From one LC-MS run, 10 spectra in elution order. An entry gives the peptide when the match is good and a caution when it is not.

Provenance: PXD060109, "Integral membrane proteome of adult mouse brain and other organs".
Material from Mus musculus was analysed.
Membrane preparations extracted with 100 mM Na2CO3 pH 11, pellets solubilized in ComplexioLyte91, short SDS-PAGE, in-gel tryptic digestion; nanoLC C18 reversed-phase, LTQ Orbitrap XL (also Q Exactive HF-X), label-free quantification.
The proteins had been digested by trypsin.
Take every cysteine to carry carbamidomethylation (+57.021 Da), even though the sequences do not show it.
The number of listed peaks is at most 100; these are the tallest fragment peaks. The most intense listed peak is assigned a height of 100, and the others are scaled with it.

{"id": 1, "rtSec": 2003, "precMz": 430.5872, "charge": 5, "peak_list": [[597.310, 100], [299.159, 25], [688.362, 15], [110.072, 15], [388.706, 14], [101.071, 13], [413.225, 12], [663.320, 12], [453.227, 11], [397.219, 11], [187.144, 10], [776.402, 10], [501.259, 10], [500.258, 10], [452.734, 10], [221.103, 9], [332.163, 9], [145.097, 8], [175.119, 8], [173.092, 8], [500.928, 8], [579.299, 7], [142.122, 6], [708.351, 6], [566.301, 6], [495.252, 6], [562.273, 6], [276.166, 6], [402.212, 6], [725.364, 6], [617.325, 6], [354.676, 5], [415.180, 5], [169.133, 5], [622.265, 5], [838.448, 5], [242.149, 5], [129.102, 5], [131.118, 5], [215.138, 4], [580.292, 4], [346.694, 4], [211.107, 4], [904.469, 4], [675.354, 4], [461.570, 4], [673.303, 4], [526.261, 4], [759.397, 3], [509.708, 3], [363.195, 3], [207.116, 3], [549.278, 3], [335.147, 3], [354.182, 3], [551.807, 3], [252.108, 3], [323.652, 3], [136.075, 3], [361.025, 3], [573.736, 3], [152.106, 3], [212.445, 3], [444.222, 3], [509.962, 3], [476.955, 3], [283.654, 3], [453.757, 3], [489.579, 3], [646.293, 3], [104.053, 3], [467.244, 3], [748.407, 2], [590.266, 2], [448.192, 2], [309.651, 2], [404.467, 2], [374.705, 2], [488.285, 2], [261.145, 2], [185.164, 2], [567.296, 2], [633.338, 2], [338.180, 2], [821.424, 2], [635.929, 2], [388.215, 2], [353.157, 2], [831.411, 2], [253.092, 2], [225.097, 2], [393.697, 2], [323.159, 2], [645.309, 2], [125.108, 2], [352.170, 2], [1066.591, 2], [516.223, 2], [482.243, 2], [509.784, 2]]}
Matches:
* LMDHGQSHPDDKDM(+15.99)YSTR - probable, 90%
Mods: oxidation on M14
Matched intensity: 15%
Cleavages seen: 8 of 17
Ion assignments: [(175.119, "y1 +R"), (276.166, "y2 +T"), (363.195, "y3 +S"), (526.261, "y4 +Y"), (673.303, "y5 +M(+15.99)"), (516.223, "y8^2 +DKD"), (573.736, "y9^2 +D"), (622.265, "y10^2 +P"), (415.180, "y10^3"), (335.147, "b9^3"), (590.266, "y10-64^2"), (332.163, "a3"), (101.071, "imm(Q)"), (104.053, "imm(M)"), (110.072, "imm(H)"), (136.075, "imm(Y)")]

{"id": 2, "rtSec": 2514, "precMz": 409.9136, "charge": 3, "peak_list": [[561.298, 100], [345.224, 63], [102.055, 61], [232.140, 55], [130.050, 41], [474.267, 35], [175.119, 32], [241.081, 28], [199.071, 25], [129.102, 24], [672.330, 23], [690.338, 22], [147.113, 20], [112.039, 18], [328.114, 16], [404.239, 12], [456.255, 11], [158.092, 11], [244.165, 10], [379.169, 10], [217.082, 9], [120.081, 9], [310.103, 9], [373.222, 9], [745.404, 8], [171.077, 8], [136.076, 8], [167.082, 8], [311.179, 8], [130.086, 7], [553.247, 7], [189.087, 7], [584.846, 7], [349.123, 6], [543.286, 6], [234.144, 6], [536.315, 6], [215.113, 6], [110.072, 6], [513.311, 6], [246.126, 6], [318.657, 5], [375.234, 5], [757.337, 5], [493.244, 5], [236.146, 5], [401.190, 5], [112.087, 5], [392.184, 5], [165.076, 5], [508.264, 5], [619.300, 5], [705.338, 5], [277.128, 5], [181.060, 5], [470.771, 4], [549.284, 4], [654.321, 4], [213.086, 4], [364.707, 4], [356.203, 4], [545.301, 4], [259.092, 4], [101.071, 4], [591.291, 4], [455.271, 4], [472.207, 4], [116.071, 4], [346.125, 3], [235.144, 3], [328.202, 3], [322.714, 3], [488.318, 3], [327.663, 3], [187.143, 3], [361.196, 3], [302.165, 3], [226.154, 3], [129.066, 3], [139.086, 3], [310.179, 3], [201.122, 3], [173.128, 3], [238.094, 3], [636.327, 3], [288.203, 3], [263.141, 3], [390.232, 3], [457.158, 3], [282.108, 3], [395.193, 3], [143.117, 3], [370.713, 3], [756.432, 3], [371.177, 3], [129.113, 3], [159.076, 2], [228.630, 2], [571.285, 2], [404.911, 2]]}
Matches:
* RAQVERLSIR - probable, 90%
Mods: none
Matched intensity: 17%
Cleavages seen: 8 of 9
Ion assignments: [(175.119, "y1 +R"), (288.203, "y2 +I"), (375.234, "y3 +S"), (488.318, "y4 +L"), (322.714, "y5^2 +R"), (536.315, "y9^2"), (356.203, "b3 +RAQ"), (455.271, "b4 +V"), (370.713, "b6^2 +ER"), (470.771, "b8^2 +LS"), (158.092, "y1-17"), (756.432, "y6-17"), (129.113, "a1"), (404.239, "p-17^3"), (101.071, "imm(Q)"), (102.055, "imm(E)"), (112.087, "imm(R-17)")]

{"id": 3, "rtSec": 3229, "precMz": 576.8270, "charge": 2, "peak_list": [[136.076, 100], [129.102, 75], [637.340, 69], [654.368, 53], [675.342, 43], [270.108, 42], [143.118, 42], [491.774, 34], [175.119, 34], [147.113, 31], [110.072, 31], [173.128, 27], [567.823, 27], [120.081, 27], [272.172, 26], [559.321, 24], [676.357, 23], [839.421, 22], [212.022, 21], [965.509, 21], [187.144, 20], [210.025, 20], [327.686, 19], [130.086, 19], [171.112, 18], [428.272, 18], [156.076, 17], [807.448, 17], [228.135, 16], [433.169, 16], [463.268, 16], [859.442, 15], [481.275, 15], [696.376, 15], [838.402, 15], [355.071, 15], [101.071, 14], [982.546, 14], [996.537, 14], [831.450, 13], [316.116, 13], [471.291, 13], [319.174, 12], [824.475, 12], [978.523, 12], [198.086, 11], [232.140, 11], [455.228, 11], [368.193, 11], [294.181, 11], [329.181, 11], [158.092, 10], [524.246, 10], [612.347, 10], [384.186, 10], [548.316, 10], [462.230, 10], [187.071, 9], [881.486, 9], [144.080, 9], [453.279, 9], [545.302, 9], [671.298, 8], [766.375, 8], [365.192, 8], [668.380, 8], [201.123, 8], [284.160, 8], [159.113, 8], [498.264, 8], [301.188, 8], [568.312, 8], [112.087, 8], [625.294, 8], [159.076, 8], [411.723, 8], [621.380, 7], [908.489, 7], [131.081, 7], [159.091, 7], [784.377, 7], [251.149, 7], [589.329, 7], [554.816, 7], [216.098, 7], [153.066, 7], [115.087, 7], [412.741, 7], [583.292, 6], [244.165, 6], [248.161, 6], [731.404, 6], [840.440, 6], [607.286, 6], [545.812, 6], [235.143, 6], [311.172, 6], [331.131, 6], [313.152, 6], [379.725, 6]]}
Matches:
* GLGTGLPERPR - secure, 99%
Mods: none
Matched intensity: 37%
Cleavages seen: 8 of 10
Ion assignments: [(175.119, "y1 +R"), (272.172, "y2 +P"), (428.272, "y3 +R"), (654.368, "y5 +PE"), (327.686, "y5^2"), (824.475, "y7 +GL"), (412.741, "y7^2"), (463.268, "y8^2 +T"), (982.546, "y9 +G"), (491.774, "y9^2"), (548.316, "y10^2 +L"), (171.112, "b2 +GL"), (228.135, "b3 +G"), (329.181, "b4 +T"), (881.486, "b9"), (978.523, "b10 +P"), (158.092, "y1-17"), (637.340, "y5-17"), (319.174, "y5-17^2"), (807.448, "y7-17"), (908.489, "y8-17"), (965.509, "y9-17"), (311.172, "b4-18"), (368.193, "b5-18"), (481.275, "b6-18"), (143.118, "a2"), (301.188, "a4"), (567.823, "p-18^2"), (568.312, "p-17^2"), (198.086, "int GTG-18"), (216.098, "int GTG"), (112.087, "imm(R-17)")]

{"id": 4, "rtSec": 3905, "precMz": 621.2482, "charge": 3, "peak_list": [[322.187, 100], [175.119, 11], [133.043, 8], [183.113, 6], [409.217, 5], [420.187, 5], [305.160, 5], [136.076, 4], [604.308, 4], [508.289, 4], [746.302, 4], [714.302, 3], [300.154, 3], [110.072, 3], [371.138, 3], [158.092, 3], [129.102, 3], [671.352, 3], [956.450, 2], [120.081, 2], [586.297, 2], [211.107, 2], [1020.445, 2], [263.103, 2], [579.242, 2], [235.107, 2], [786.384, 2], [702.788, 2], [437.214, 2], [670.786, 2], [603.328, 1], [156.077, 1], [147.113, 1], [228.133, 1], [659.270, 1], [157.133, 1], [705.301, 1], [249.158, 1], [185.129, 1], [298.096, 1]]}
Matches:
* (-17.03)-QVCSSCHSM(+15.99)DYVAYR - secure, 99%
Mods: cyclisation to pyroglutamate on the N-terminus and oxidation on M9
Matched intensity: 33%
Cleavages seen: 10 of 14
Ion assignments: [(175.119, "y1 +R"), (409.217, "y3 +AY"), (508.289, "y4 +V"), (671.352, "y5 +Y"), (786.384, "y6 +D"), (1020.445, "y8 +SM(+15.99)"), (659.270, "y10^2 +CH"), (702.788, "y11^2 +S"), (746.302, "y12^2 +S"), (211.107, "b2 +(-17.03)-QV"), (371.138, "b3 +C"), (158.092, "y1-17"), (956.450, "y8-64"), (670.786, "y11-64^2"), (714.302, "y12-64^2"), (183.113, "a2"), (110.072, "imm(H)"), (133.043, "imm(C(cam))"), (136.076, "imm(Y)")]

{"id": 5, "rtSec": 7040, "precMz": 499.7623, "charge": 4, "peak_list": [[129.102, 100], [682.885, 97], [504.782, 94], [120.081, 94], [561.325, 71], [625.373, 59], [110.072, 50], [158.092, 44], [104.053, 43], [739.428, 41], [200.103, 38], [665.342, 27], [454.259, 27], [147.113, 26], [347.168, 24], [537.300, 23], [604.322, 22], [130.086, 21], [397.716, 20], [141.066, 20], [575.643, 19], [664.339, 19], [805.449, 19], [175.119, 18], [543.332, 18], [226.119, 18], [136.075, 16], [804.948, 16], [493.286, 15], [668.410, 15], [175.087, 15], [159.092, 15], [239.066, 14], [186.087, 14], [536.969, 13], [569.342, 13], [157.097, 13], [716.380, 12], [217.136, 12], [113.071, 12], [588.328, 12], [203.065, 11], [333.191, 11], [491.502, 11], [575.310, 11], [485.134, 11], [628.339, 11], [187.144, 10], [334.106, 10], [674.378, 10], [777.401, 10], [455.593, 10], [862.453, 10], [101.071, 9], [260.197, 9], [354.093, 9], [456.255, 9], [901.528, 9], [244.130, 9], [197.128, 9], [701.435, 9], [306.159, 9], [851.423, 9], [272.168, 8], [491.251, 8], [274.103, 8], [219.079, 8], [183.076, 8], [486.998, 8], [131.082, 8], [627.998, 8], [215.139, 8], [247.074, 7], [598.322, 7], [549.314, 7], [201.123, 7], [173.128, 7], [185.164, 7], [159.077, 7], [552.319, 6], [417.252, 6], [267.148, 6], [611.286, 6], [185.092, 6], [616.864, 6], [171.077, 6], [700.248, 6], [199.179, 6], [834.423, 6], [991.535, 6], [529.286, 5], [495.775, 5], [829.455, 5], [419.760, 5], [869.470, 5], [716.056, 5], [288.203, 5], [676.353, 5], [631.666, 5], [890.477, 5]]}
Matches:
* NASDMIDKLTLTFNRTR - secure, 99%
Mods: none
Matched intensity: 57%
Cleavages seen: 12 of 16
Ion assignments: [(175.119, "y1 +R"), (397.716, "y6^2"), (454.259, "y7^2 +L"), (504.782, "y8^2 +T"), (561.325, "y9^2 +L"), (625.373, "y10^2 +K"), (417.252, "y10^3"), (682.885, "y11^2 +D"), (455.593, "y11^3"), (739.428, "y12^2 +I"), (493.286, "y12^3"), (804.948, "y13^2 +M"), (536.969, "y13^3"), (862.453, "y14^2 +D"), (575.310, "y14^3"), (604.322, "y15^3 +S"), (627.998, "y16^3 +A"), (186.087, "b2 +NA"), (529.286, "y4-17"), (676.353, "y5-17"), (777.401, "y6-17"), (890.477, "y7-17"), (991.535, "y8-17"), (495.775, "y8-18^2"), (552.319, "y9-18^2"), (616.864, "y10-17^2"), (674.378, "y11-17^2"), (158.092, "a2"), (131.082, "int AS-28"), (141.066, "int AS-18"), (159.077, "int AS"), (187.144, "int LT-28"), (197.128, "int LT-18"), (203.065, "int SD"), (215.139, "int LT"), (219.079, "int DM-28"), (244.130, "int DK"), (247.074, "int DM"), (274.103, "int ASD"), (334.106, "int SDM"), (104.053, "imm(M)"), (120.081, "imm(F)"), (537.300, "y13^3 iso1"), (575.643, "y14^3 iso1"), (628.339, "y16^3 iso1"), (805.449, "y13^2 iso1")]

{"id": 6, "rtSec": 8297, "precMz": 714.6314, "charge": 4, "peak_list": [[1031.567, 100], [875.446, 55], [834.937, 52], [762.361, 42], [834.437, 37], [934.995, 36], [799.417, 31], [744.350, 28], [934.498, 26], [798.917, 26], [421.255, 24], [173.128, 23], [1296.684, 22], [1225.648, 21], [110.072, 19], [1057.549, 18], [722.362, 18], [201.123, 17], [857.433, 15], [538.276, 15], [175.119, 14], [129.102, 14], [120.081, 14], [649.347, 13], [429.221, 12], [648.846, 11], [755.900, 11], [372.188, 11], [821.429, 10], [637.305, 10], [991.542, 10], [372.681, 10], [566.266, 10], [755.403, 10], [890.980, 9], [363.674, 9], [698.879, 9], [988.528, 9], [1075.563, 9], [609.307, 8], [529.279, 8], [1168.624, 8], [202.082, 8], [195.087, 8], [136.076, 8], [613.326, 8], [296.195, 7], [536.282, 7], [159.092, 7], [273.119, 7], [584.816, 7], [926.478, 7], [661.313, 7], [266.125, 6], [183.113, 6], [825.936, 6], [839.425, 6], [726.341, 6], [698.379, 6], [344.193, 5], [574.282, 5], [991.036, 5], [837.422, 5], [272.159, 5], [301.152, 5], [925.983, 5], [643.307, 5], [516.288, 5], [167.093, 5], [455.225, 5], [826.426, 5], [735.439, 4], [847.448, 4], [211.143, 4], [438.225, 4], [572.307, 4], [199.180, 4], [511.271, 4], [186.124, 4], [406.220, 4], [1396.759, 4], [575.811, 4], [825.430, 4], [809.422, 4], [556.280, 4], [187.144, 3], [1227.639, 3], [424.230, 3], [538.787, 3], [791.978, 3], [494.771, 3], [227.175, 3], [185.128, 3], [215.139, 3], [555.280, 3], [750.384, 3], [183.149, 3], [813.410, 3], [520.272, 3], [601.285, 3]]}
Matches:
* KQDTTSTIISIASNVAGHPLVWDFVR - secure, 99%
Mods: none
Matched intensity: 80%
Cleavages seen: 20 of 25
Ion assignments: [(175.119, "y1 +R"), (421.255, "y3 +FV"), (536.282, "y4 +D"), (722.362, "y5 +W"), (821.429, "y6 +V"), (1031.567, "y8 +PL"), (516.288, "y8^2"), (1168.624, "y9 +H"), (584.816, "y9^2"), (1225.648, "y10 +G"), (613.326, "y10^2"), (1296.684, "y11 +A"), (648.846, "y11^2"), (698.379, "y12^2 +V"), (755.403, "y13^2 +N"), (798.917, "y14^2 +S"), (834.437, "y15^2 +A"), (890.980, "y16^2 +I"), (991.036, "y18^2 +IS"), (372.188, "b3 +KQD"), (574.282, "b5 +TT"), (661.313, "b6 +S"), (762.361, "b7 +T"), (875.446, "b8 +I"), (438.225, "b8^2"), (988.528, "b9 +I"), (494.771, "b9^2"), (1075.563, "b10 +S"), (575.811, "y9-18^2"), (825.430, "y15-18^2"), (925.983, "y17-17^2"), (120.081, "b2-18^2"), (455.225, "b4-18"), (643.307, "b6-18"), (744.350, "b7-18"), (372.681, "b7-18^2"), (857.433, "b8-18"), (429.221, "b8-18^2"), (1057.549, "b10-18"), (529.279, "b10-18^2"), (344.193, "a3"), (847.448, "a8"), (167.093, "int GH-28"), (173.128, "int IS-28"), (183.113, "int IS-18"), (183.149, "int PL-28"), (185.128, "int IA"), (187.144, "int TI-28"), (195.087, "int GH"), (199.180, "int II-28"), (201.123, "int IS"), (202.082, "int SN"), (211.143, "int PL"), (215.139, "int TI"), (227.175, "int II"), (266.125, "int AGH"), (272.159, "int SIA"), (273.119, "int ASN"), (301.152, "int SNV"), (110.072, "imm(H)"), (159.092, "imm(W)"), (649.347, "y11^2 iso1"), (698.879, "y12^2 iso1"), (755.900, "y13^2 iso1"), (799.417, "y14^2 iso1"), (825.936, "y15-18^2 iso1"), (834.937, "y15^2 iso1"), (926.478, "y17-17^2 iso1"), (991.542, "y18^2 iso1")]

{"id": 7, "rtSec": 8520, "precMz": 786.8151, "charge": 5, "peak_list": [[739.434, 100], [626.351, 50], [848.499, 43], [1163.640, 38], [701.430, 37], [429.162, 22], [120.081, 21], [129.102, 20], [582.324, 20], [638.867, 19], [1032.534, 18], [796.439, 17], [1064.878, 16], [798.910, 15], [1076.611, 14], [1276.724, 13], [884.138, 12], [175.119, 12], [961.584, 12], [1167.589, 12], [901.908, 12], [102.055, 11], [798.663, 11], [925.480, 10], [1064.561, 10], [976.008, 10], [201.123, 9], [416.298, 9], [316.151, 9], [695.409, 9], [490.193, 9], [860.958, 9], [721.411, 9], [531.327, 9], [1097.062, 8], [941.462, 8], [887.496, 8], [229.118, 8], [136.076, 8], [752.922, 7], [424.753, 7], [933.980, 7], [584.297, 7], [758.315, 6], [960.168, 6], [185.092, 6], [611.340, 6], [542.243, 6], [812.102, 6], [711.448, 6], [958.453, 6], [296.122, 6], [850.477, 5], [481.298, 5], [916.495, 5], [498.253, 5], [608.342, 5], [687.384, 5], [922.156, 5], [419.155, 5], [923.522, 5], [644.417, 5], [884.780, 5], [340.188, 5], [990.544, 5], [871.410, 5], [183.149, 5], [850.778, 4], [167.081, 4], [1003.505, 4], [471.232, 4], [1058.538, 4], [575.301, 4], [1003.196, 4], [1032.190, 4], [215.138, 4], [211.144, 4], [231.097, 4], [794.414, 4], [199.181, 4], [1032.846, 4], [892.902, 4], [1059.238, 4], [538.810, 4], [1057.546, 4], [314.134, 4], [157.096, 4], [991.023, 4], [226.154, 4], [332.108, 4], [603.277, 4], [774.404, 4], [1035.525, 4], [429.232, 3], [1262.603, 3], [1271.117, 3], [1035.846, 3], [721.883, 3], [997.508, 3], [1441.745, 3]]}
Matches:
* KPLESALPSEDLTDLKELTEESDLLSDIFGLDLKR - secure, 99%
Mods: none
Matched intensity: 72%
Cleavages seen: 28 of 34
Ion assignments: [(175.119, "y1 +R"), (416.298, "y3 +LK"), (531.327, "y4 +D"), (644.417, "y5 +L"), (701.430, "y6 +G"), (848.499, "y7 +F"), (424.753, "y7^2"), (961.584, "y8 +I"), (481.298, "y8^2"), (1076.611, "y9 +D"), (538.810, "y9^2"), (1163.640, "y10 +S"), (582.324, "y10^2"), (1276.724, "y11 +L"), (638.867, "y11^2"), (695.409, "y12^2 +L"), (752.922, "y13^2 +D"), (796.439, "y14^2 +S"), (860.958, "y15^2 +E"), (925.480, "y16^2 +E"), (976.008, "y17^2 +T"), (1097.062, "y19^2 +EL"), (774.404, "y20^3 +K"), (812.102, "y21^3 +L"), (884.138, "y23^3 +TD"), (960.168, "y25^3 +DL"), (1032.190, "y27^3 +SE"), (226.154, "b2 +KP"), (626.351, "b6"), (739.434, "b7 +L"), (923.522, "b9 +PS"), (1167.589, "b11 +ED"), (584.297, "b11^2"), (933.980, "b17^2"), (1271.117, "b23^2"), (608.342, "b6-18"), (1035.525, "b10-17"), (1262.603, "b23-17^2"), (157.096, "int PS-28"), (167.081, "int PS-18"), (183.149, "int PL-28"), (185.092, "int PS"), (201.123, "int LS"), (211.144, "int PL"), (215.138, "int LT"), (229.118, "int DL"), (231.097, "int TE"), (296.122, "int PSE-18"), (314.134, "int PSE"), (316.151, "int SDL"), (332.108, "int SED"), (340.188, "int PLE"), (429.162, "int PSED"), (429.232, "int SDLL"), (498.253, "int PLESA"), (542.243, "int PSEDL"), (611.340, "int PLESAL"), (102.055, "imm(E)"), (120.081, "imm(F)")]

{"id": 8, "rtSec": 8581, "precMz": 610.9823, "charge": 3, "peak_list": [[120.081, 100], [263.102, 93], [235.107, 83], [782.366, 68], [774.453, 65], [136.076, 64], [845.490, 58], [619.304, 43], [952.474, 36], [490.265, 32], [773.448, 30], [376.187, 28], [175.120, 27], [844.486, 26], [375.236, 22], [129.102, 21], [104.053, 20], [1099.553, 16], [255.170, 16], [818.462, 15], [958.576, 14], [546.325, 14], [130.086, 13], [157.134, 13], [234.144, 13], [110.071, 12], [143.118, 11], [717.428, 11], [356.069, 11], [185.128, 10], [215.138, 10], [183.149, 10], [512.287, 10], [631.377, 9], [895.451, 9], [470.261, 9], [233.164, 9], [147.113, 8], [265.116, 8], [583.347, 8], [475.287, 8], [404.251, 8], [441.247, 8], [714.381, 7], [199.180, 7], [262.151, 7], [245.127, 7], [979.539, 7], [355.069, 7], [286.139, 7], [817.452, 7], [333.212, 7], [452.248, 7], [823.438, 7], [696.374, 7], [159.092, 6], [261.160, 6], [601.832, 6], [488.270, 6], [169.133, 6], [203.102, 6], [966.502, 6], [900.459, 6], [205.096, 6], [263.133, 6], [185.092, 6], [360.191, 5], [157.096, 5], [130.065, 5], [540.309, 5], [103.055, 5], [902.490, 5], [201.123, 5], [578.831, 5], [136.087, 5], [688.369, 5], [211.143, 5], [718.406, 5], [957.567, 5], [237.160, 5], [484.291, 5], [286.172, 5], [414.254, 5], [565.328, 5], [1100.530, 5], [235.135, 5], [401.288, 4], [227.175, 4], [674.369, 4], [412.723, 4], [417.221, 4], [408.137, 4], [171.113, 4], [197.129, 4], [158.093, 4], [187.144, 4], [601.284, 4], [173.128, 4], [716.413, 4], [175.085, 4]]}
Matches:
* TTTLALMFGLYEDLSR - secure, 99%
Mods: none
Matched intensity: 36%
Cleavages seen: 11 of 15
Ion assignments: [(175.120, "y1 +R"), (262.151, "y2 +S"), (375.236, "y3 +L"), (490.265, "y4 +D"), (619.304, "y5 +E"), (782.366, "y6 +Y"), (895.451, "y7 +L"), (952.474, "y8 +G"), (1099.553, "y9 +F"), (203.102, "b2 +TT"), (488.270, "b5 +TLA"), (158.093, "y1-17"), (245.127, "y2-17"), (601.284, "y5-18"), (185.092, "b2-18"), (286.139, "b3-18"), (470.261, "b5-18"), (583.347, "b6-18"), (714.381, "b7-18"), (408.137, "int YED"), (104.053, "imm(M)"), (120.081, "imm(F)"), (136.076, "imm(Y)")]
Further peaks fit a co-eluting peptide: DFLAGGIAAAVSK/2 at m/z 610.34, with y1 147.113, y2 234.144, b2 263.102, y3 333.212, b3 376.187, y4 404.251, y5 475.287, y6 546.325, y9 773.448, y10 844.486, y11 957.567

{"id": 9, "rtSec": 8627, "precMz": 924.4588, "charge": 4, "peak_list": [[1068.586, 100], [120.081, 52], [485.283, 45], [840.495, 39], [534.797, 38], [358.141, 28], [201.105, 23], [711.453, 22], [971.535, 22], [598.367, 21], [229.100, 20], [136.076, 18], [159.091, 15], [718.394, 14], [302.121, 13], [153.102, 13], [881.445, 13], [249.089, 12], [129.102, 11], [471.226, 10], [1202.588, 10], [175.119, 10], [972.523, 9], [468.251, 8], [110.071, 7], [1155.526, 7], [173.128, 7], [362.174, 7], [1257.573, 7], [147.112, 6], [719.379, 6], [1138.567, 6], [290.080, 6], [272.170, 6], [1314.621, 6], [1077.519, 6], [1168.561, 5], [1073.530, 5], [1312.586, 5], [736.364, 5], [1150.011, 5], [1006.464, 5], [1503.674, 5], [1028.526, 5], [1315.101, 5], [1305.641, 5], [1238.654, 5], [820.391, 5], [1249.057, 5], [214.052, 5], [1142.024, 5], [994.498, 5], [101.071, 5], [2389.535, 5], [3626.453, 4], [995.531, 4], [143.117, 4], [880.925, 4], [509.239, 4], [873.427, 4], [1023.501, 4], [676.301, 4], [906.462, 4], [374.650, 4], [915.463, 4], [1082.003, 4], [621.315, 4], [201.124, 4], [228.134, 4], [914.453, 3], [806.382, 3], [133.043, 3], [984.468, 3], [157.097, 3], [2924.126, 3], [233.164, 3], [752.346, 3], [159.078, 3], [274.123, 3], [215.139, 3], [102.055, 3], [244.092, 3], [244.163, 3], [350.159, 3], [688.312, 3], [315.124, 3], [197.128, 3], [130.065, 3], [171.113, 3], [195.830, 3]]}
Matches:
* TM(+15.99)LFNIHSLEWDKELCEFFGIPMEILPNVR - secure, 99%
Mods: oxidation on M2
Matched intensity: 68%
Cleavages seen: 19 of 29
Ion assignments: [(175.119, "y1 +R"), (485.283, "y4 +PNV"), (598.367, "y5 +L"), (711.453, "y6 +I"), (840.495, "y7 +E"), (971.535, "y8 +M"), (1068.586, "y9 +P"), (534.797, "y9^2"), (249.089, "b2 +TM(+15.99)"), (362.174, "b3 +L"), (509.239, "b4 +F"), (736.364, "b6 +NI"), (873.427, "b7 +H"), (1073.530, "b9 +SL"), (1202.588, "b10 +E"), (1503.674, "b12 +WD"), (752.346, "b12^2"), (880.925, "b14^2 +KE"), (1082.003, "b17^2 +LCE"), (1155.526, "b18^2 +F"), (1257.573, "b20^2 +FG"), (468.251, "y4-17"), (1023.501, "y17-18^2"), (1249.057, "b20-17^2"), (143.117, "int GI-28"), (171.113, "int GI"), (173.128, "int SL-28"), (201.105, "int PM-28"), (201.124, "int SL"), (228.134, "int NI"), (229.100, "int PM"), (274.123, "int LC"), (290.080, "int CE"), (358.141, "int PME"), (471.226, "int IPME"), (102.055, "imm(E)"), (110.071, "imm(H)"), (120.081, "imm(F)"), (133.043, "imm(C(cam))"), (159.091, "imm(W)")]

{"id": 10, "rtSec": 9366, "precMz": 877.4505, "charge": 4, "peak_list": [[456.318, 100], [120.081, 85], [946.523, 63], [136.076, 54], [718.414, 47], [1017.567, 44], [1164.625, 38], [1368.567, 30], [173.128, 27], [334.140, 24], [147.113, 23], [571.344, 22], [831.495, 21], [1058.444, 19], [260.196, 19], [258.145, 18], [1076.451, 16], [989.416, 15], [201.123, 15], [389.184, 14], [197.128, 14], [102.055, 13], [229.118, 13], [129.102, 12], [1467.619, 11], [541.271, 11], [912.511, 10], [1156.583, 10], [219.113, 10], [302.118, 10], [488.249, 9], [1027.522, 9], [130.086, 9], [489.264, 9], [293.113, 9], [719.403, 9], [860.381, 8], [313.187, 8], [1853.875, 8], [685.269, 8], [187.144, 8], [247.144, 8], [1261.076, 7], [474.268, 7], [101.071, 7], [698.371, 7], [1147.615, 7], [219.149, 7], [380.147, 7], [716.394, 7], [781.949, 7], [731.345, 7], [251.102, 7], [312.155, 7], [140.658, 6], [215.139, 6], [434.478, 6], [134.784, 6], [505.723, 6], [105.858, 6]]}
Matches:
* TIEFDGEFAADVLVEFLLDLIEDPVEIVNNK - uncertain, 60%
Ion assignments: [(147.113, "y1 +K"), (474.268, "y4 +VNN"), (716.394, "y6 +EI"), (912.511, "y8 +PV"), (1156.583, "y10 +ED"), (215.139, "b2 +TI"), (129.102, "y1-18"), (130.086, "y1-17"), (197.128, "b2-18"), (187.144, "a2"), (102.055, "imm(E)"), (120.081, "imm(F)")]
Further peaks fit a co-eluting peptide: TVGMVAGDEESYEVFADLFDPVIK/3 at m/z 877.76, with b2 201.123, b3 258.145, y2 260.196, b4 389.184, y4 456.318, y5 571.344, y6 718.414, y7 831.495, b9 860.381, y8 946.523, y9 1017.567, b11 1076.451, y10 1164.625, b13 1368.567